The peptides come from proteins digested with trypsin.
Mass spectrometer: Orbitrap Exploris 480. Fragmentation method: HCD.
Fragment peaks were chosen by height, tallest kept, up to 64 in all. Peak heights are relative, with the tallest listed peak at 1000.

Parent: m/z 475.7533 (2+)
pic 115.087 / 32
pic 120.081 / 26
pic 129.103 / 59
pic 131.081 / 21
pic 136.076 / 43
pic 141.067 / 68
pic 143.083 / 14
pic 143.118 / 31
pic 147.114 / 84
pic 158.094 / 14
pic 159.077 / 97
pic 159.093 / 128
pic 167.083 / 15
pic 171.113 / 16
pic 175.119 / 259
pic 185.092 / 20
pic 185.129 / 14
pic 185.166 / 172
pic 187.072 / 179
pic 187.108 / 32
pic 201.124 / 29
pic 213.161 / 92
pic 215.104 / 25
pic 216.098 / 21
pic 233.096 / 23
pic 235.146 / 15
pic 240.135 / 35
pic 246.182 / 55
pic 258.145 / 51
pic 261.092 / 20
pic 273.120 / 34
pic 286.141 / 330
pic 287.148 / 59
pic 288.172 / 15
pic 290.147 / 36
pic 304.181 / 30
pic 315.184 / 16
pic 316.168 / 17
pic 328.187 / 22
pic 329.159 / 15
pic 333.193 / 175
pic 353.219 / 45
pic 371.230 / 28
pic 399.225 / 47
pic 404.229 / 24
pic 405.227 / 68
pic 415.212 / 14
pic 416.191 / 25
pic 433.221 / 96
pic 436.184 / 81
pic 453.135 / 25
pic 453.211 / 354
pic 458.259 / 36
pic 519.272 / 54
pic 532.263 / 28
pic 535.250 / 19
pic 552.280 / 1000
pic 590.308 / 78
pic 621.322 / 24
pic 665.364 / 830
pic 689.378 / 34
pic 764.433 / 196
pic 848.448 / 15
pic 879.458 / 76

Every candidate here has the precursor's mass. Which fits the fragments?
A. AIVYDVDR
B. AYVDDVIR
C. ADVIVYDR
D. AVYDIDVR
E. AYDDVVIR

Choice C, ADVIVYDR. Count the b and y ions that match: 4 for A, 2 for B, 10 for C, 3 for D and 2 for E.

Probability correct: 99%
Assigned peaks:
  136.076 immonium Y
  158.094 y_1-NH3
  159.077 a_2
  175.119 y_1
  185.166 VI-CO internal
  187.072 b_2
  187.108 DV-CO internal
  213.161 VI internal
  215.104 DV internal
  258.145 a_3
  273.120 y_2-NH3
  286.141 b_3
  290.147 y_2
  328.187 DVI internal
  371.230 a_4
  399.225 b_4
  436.184 y_3-NH3
  453.211 y_3
  535.250 y_4-NH3
  552.280 y_4
  665.364 y_5
  764.433 y_6
  879.458 y_7